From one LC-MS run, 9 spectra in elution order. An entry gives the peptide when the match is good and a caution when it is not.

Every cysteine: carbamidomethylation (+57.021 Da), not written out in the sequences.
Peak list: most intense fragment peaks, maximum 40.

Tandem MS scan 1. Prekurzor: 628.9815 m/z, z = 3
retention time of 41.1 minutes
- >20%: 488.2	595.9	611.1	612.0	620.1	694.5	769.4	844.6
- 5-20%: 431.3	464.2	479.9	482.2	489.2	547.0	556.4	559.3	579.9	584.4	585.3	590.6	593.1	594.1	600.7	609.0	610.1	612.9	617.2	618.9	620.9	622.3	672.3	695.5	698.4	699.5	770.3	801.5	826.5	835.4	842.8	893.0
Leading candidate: VPSNVPALADDCDNLRK at M+1
Conf.: 70%
Not ruled out: other (30%)
Assigned peaks:
m/z 694.5: y12^2
m/z 844.6: y15^2
m/z 893.0: y16^2
m/z 595.9: y16^3
m/z 620.1: b12^2
m/z 835.4: y15-18^2

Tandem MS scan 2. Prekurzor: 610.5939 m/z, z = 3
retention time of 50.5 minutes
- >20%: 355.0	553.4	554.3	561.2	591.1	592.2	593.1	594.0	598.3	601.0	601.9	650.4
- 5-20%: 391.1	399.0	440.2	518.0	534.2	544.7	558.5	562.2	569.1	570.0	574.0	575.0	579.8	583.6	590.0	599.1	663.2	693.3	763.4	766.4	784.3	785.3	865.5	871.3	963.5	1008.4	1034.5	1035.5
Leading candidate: YDALADGDDNSMGLESR at M+1
Conf.: 90%
Assigned peaks:
m/z 391.1: y3
m/z 561.2: y5
m/z 1008.4: y9
m/z 591.1: y11^2
m/z 534.2: b5
m/z 569.1: b11^2
m/z 663.2: b13^2
m/z 784.3: b15^2
m/z 553.4: y10-18^2

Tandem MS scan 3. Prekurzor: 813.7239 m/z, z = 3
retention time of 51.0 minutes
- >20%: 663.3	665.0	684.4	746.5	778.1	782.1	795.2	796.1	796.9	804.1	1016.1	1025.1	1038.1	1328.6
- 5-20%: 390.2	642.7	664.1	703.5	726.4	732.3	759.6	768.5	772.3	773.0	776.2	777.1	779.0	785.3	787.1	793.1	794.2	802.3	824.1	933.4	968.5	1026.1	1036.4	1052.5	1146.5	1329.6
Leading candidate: IGRPATTGADMDTVTTM[+15.9949]EAINEK at M+1
Conf.: 50%
Not ruled out: IGRPATTGADM[+15.9949]DTVTTMEAINEK at M+1 (25%); other (25%)
The doubt is over which residue is modified.
Assigned peaks for the first candidate:
m/z 390.2: y3
m/z 703.5: y6
m/z 1052.5: y9
m/z 684.4: y12^2
m/z 795.2: b16^2
m/z 968.5: b19^2
m/z 1025.1: b20^2
m/z 1146.5: b22^2
m/z 1016.1: b20-18^2
m/z 933.4: y8-18 or b18^2

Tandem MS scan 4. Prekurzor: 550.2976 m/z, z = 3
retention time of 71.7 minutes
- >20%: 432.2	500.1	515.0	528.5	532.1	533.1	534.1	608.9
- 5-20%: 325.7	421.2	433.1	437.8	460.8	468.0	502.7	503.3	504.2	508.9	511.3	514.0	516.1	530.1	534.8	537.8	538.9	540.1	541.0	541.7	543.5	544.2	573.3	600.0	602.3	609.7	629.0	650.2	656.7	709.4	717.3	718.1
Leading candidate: TIETFPPIVFAGEAR at M+1
Conf.: 80%
Not ruled out: other (20%)
Assigned peaks:
m/z 432.2: y4
m/z 503.3: y5
m/z 650.2: y6
m/z 602.3: y11^2
m/z 717.3: y13^2
m/z 500.1: b9^2
m/z 573.3: b10^2
m/z 608.9: b11^2
m/z 544.2: prec-18^3
m/z 433.1: y4 13C

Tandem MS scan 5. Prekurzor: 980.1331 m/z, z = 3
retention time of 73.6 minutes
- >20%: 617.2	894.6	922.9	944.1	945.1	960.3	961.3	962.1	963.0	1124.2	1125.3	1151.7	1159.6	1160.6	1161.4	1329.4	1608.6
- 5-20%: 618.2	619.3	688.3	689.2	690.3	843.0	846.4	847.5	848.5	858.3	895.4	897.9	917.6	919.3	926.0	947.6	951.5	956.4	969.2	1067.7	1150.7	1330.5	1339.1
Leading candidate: QATLETLGYLCEEVSPEAVDQDQVNK at M+2
Conf.: 60%
Not ruled out: other (40%)
Assigned peaks:
m/z 846.4: y7
m/z 1329.4: y12
m/z 960.3: b9-17
m/z 1330.5: y12 13C

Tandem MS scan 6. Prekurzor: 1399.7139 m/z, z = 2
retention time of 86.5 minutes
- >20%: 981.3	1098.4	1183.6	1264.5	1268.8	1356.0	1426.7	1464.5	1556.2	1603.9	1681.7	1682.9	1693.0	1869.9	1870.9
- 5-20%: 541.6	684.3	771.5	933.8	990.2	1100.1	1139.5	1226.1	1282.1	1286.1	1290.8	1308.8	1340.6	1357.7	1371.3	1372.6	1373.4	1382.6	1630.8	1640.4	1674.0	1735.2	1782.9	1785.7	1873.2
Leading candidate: VTALTLSELSTPPEFLESTGGLYDTR at M+1
Conf.: 60%
Not ruled out: other (40%)
Assigned peaks:
m/z 1098.4: y10
m/z 1681.7: y15
m/z 1782.9: y16
m/z 1869.9: y17
m/z 1100.1: y20^2
m/z 1340.6: y12-18 or y25-18^2
m/z 1870.9: y17 13C

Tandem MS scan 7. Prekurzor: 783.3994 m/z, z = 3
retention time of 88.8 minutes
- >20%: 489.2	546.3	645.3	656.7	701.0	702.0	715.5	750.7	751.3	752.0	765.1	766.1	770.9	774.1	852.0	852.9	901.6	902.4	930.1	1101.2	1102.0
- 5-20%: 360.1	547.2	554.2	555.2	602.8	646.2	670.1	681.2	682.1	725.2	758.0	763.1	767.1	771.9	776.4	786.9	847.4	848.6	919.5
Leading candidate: LSGETTVQNAVTEVAAMVGENVK at M+1
Conf.: 90%
Assigned peaks:
m/z 360.1: y3
m/z 489.2: y4
m/z 546.3: y5
m/z 645.3: y6
m/z 776.4: y7
m/z 847.4: y8
m/z 715.5: b14^2
m/z 750.7: b15^2
m/z 852.0: b17^2
m/z 901.6: b18^2
m/z 930.1: b19^2
m/z 1101.2: b22^2
m/z 547.2: y5 13C
m/z 646.2: y6 13C

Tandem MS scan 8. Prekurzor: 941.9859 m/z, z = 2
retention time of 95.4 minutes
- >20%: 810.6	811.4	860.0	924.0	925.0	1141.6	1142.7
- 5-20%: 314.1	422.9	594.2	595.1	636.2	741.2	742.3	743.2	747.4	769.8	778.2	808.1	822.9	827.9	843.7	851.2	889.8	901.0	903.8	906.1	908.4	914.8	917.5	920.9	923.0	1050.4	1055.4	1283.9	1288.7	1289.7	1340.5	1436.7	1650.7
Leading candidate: FDPSFFPLLAVEDVASK at M+1
Conf.: 70%
Not ruled out: other (30%)
Assigned peaks:
m/z 747.4: y7
m/z 1141.6: y11
m/z 1288.7: y12
m/z 810.6: y15^2
m/z 594.2: b5
m/z 741.2: b6

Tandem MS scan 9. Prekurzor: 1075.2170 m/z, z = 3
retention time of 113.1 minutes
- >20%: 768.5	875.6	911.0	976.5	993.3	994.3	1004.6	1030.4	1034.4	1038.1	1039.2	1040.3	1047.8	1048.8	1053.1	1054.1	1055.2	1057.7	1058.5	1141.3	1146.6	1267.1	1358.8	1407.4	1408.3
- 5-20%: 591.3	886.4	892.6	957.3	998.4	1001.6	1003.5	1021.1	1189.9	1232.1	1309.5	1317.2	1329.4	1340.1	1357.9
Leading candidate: SLSDLAGGGSALGNEASTFLDIAAQNAVTVMLK at M+2
Conf.: 35%
Not ruled out: SLSDLAGGGSALGNEASTFLDIAAQ[+0.9840]NAVTVMLK at M+1 (15%); SLSDLAGGGSALGNEASTFLDIAAQN[+0.9840]AVTVMLK at M+1 (5%); other (45%)
The extra dalton could be deamidation or an isotope peak.
Assigned peaks for the first candidate:
m/z 591.3: y5
m/z 875.6: y8
m/z 1003.5: y9
m/z 1039.2: b22^2
m/z 1357.9: b29-18^2
m/z 1407.4: b30-18^2
m/z 1001.6: a12

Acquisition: Digestion of the proteins employed trypsin. Fragmented using CID. MS2 resolution: low (0.5 m/z tolerance).